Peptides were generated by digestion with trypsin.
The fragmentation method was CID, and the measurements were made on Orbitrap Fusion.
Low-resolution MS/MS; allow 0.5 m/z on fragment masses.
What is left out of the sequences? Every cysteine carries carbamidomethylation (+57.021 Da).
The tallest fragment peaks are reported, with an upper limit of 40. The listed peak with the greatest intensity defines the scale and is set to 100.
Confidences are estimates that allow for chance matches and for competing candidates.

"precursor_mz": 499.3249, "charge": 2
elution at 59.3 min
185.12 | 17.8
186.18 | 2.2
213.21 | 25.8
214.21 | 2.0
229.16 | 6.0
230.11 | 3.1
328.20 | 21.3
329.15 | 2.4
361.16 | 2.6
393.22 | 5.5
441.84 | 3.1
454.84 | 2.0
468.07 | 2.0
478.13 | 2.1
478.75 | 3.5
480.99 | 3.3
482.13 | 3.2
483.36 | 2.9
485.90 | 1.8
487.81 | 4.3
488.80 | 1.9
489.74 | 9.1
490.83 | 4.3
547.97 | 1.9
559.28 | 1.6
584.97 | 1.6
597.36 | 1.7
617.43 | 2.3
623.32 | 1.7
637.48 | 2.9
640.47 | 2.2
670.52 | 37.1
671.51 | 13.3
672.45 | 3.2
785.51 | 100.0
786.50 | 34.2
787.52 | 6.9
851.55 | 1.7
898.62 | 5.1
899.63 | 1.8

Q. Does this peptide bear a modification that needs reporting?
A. No reportable modification.

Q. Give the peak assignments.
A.
y3: 361.16
y6: 670.52
y7: 785.51
y7^2: 393.22
y8: 898.62
b2: 213.21
b3: 328.20
b6: 637.48
b8: 851.55
a2: 185.12
y6+i: 671.51
y7+i: 786.50
y8+i: 899.63

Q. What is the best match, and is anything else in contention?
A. VLDPLVLTK
ID confidence: 99%

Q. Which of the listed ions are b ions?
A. b2, b3, b6 and b8.